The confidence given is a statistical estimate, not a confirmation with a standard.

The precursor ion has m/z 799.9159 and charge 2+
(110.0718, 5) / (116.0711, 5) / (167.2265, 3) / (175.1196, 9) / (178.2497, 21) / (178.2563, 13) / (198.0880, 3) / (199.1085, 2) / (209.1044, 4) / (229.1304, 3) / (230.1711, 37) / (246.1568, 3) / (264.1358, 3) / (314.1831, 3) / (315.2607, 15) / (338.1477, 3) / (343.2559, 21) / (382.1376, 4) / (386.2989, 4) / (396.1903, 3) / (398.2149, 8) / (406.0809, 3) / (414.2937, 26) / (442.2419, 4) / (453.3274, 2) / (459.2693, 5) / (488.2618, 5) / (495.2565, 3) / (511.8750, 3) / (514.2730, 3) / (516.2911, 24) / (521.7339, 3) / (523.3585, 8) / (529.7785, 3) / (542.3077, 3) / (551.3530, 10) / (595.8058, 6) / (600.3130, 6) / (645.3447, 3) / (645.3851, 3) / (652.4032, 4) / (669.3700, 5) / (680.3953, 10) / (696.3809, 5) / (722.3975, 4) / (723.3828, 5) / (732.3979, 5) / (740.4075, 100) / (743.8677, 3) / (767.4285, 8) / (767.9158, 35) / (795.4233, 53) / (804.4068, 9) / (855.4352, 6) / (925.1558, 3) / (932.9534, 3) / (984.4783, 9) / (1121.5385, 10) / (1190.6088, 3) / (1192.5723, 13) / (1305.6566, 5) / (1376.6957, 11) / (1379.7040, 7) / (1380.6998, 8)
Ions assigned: {"immonium H": 110.0718, "y1": 175.1196, "y2-NH3": 229.1304, "whole tag": 230.1711, "y2": 246.1568, "a1": 315.2607, "AHE internal": 338.1477, "b1": 343.2559, "HED internal": 382.1376, "a2": 386.2989, "b2": 414.2937, "y4-NH3": 442.2419, "y4": 459.2693, "b7-H2O++": 488.2618, "a3": 523.3585, "y5-CH4SO": 542.3077, "b3": 551.3530, "a4": 652.4032, "b4": 680.3953, "y7-CH4SO": 740.4075, "a5": 767.4285, "prec-CH4SO++": 767.9158, "b5": 795.4233, "y7": 804.4068, "y8-CH4SO": 855.4352, "y9-CH4SO": 984.4783, "y10-CH4SO": 1121.5385, "b9-CH4SO": 1190.6088, "y11-CH4SO": 1192.5723}
Top hit: (tmt)-LAHEDPTM(ox)NVAR [0.90]; else (tmt)-LAHEDP(ox)TMNVAR [0.10]
These differ only in where the modification sits.
Molecular formula: C64[13C]4H112N19[15N]O22S; Theoretical neutral mass: 1597.8085 Da; Precursor error: +5.4 ppm; Backbone bonds with an ion: 8 of 11; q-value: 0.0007; Specificity: one end was not made by the enzyme

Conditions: The sample originates from Desulfitobacterium hafniense DCB-2. Recorded for this sample: strain: DCB-2; material: cells; extract: OFF-Gel peptide fraction; fraction: 05. Proteolysis was carried out with trypsin. Run on Orbitrap Fusion Lumos, fragmented with HCD.